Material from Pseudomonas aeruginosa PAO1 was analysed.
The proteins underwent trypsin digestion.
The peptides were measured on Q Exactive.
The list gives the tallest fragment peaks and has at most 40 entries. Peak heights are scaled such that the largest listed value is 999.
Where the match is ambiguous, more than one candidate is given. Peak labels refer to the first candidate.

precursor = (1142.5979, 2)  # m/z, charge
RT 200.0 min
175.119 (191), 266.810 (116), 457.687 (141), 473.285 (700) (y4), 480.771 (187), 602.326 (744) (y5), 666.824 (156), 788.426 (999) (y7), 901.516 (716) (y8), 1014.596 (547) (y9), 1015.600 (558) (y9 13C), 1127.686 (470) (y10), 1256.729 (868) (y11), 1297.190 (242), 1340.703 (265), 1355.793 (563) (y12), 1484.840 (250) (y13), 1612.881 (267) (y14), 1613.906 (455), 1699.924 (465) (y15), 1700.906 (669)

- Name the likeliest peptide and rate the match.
  #1 MDLGPASQEVELLLSVEGIRQ, 99%

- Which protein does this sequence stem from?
  UPF0312 protein PA0423 (PA0423, Q9I690), residues 171 to 191.

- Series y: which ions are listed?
  y4, y5, y7, y8, y9, y10, y11, y12, y13, y14 and y15.